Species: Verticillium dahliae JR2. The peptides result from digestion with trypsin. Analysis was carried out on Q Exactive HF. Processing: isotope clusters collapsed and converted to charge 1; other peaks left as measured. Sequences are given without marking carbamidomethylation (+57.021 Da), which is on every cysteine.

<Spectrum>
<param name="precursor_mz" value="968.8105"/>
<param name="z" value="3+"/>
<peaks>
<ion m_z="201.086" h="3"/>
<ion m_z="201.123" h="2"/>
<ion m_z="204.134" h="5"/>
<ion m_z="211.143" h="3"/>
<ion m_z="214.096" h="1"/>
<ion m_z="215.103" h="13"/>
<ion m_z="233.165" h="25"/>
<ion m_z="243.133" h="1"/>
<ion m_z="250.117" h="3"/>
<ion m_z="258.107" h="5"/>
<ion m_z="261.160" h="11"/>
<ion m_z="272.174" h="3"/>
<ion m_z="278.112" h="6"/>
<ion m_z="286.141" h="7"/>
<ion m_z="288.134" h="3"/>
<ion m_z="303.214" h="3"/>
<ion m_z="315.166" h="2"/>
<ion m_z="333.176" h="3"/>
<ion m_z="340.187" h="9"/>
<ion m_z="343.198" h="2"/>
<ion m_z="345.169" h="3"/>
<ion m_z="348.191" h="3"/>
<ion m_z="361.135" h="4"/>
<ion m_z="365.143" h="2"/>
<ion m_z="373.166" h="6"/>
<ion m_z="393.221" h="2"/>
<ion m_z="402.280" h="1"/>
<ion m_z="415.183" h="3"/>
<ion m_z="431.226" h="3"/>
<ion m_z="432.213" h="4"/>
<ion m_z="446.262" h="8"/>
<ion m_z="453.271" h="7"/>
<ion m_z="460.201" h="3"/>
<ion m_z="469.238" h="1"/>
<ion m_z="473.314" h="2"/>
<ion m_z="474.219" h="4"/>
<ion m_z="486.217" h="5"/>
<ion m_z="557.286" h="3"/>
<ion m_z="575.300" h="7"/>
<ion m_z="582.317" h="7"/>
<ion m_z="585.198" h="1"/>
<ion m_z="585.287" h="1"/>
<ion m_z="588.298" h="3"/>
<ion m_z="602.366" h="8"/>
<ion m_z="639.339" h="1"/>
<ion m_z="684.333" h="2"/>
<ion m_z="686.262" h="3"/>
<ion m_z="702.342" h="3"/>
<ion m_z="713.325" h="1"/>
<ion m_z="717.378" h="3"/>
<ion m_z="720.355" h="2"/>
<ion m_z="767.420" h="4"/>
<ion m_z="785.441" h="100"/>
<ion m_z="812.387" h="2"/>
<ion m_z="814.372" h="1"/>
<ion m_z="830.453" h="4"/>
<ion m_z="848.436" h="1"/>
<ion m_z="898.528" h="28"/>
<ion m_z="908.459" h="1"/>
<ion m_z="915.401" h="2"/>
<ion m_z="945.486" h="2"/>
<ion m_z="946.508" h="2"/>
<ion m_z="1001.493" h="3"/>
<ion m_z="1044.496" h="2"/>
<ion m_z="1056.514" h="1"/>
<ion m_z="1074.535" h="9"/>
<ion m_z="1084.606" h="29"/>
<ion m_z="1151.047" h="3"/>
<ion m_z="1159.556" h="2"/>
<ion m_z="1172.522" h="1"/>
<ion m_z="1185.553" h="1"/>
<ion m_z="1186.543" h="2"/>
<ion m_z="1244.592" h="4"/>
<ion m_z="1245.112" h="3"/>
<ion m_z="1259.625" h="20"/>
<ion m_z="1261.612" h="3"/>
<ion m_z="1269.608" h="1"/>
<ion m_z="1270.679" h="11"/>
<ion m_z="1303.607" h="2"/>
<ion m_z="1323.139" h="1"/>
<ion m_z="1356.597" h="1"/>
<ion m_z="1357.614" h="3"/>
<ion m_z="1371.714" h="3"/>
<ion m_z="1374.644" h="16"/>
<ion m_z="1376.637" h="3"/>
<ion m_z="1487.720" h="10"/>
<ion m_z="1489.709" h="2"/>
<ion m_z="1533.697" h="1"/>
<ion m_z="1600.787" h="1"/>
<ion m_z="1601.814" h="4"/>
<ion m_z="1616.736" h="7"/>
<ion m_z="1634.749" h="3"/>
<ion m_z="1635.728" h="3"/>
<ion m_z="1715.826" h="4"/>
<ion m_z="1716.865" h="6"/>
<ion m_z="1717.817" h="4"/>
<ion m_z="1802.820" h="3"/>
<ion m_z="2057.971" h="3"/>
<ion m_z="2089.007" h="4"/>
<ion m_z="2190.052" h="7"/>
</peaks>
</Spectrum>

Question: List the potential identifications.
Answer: FLSTGDVKPQDDETTWWIPLELEGK (0.99)

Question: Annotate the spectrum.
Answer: 201.12 = internal LS; 204.13 = y2; 211.14 = internal IP; 215.10 = internal DV; 233.17 = a2; 243.13 = internal LE; 261.16 = b2; 288.13 = internal TW; 315.17 = y3-H2O; 333.18 = y3; 340.19 = internal PLE; 343.20 = internal DVK; 345.17 = internal WW-CO; 348.19 = b3; 361.14 = internal STGD; 373.17 = internal WW; 393.22 = y7 2+; 431.23 = b4-H2O; 446.26 = y4; 453.27 = internal IPLE; 469.24 = internal KPQD; 557.29 = y5-H2O; 575.30 = y5; 686.26 = internal PQDDET; 702.34 = b7-H2O; 720.36 = b7; 767.42 = y7-H2O; 785.44 = y7; 830.45 = b8-H2O; 848.44 = b8; 898.53 = y8; 945.49 = b9; 1084.61 = y9; 1270.68 = y10; 1303.61 = b12; 1371.71 = y11; 1533.70 = b14; 1601.81 = y13; 1616.74 = b15-H2O; 1634.75 = b15; 1716.87 = y14; 1802.82 = b16-H2O

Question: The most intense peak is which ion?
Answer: The ion y7 accounts for m/z 785.441: the last 7 residues (PLELEGK), charge 1+.

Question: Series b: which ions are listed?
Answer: b2, b3, b7, b8, b9, b12, b14 and b15.

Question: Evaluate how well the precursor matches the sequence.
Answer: Theoretical m/z 968.8149; mass error -4.6 ppm.